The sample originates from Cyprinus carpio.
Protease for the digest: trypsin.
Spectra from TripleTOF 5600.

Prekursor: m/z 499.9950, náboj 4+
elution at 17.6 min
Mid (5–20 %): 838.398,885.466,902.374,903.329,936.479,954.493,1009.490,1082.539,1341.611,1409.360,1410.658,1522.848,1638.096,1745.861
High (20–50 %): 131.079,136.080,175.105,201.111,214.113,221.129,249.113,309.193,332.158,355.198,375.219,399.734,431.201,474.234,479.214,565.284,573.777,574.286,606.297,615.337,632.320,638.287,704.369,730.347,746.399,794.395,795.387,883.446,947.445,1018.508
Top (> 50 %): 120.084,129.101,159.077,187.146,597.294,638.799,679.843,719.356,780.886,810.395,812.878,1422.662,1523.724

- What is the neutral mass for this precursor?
  1995.951 Da, obtained as 4 × (m/z − 1.00728).

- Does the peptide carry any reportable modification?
  Affirmative: oxidation on M13 and oxidation on M16.

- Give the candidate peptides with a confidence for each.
  TGTITTFEQAHNM(+15.99)RVM(+15.99)K
Assignment confidence: 99%
Alternative assignments: none

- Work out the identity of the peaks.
  m/z 129.101: y1-18
m/z 159.077: b2
m/z 355.198: b4-18
m/z 474.234: y7^2
m/z 479.214: TTFE internal
m/z 573.777: y9^2
m/z 704.369: b7-18
m/z 746.399: y6-64
m/z 780.886: y13-64^2
m/z 810.395: y6
m/z 812.878: y13^2
m/z 947.445: y7
m/z 954.493: y8-64
m/z 1018.508: y8
m/z 1422.662: y11
m/z 1523.724: y12

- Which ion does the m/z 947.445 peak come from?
  What appears at m/z 947.445 is y7, namely the last 7 residues (HNMRVMK), charge 1+.

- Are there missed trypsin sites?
  1 found, after R14.

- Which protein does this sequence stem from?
  Eukaryotic translation elongation factor 2b (A0A8C1YI96), residues 485 to 501; the same sequence is also encoded elsewhere (other genes: 12).